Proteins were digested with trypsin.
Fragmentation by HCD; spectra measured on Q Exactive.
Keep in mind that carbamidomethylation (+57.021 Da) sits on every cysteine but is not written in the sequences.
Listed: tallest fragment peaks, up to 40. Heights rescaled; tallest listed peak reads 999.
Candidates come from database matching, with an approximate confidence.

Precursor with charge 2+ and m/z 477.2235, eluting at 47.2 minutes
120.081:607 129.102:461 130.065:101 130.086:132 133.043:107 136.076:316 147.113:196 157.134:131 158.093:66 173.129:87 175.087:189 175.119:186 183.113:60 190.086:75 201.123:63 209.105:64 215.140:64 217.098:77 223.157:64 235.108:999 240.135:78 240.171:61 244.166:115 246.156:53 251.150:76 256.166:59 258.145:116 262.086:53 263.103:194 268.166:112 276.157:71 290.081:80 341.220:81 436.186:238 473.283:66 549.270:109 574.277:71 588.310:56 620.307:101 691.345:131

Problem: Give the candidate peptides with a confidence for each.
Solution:
1. DFAALCEK (near certain, 99%)

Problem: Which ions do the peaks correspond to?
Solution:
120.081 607 imm. F
129.102 461 y1-H2O
130.065 101 n/a
130.086 132 y1-NH3
133.043 107 imm. C(cam)
136.076 316 n/a
147.113 196 y1
157.134 131 n/a
158.093 66 n/a
173.129 87 n/a
175.087 189 n/a
175.119 186 n/a
183.113 60 n/a
190.086 75 n/a
201.123 63 n/a
209.105 64 n/a
215.140 64 n/a
217.098 77 n/a
223.157 64 n/a
235.108 999 a2
240.135 78 n/a
240.171 61 n/a
244.166 115 n/a
246.156 53 n/a
251.150 76 n/a
256.166 59 AAL internal
258.145 116 y2-H2O
262.086 53 CE-CO internal
263.103 194 b2
268.166 112 n/a
276.157 71 y2
290.081 80 CE internal
341.220 81 n/a
436.186 238 y3
473.283 66 n/a
549.270 109 y4
574.277 71 n/a
588.310 56 n/a
620.307 101 y5
691.345 131 y6

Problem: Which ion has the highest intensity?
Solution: The ion at m/z 235.108 is a2, corresponding to the first 2 residues (DF), charge 1+, minus CO.

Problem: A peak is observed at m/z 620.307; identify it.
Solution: That's y5 at m/z 620.307, in other words the last 5 residues (ALCEK), charge 1+.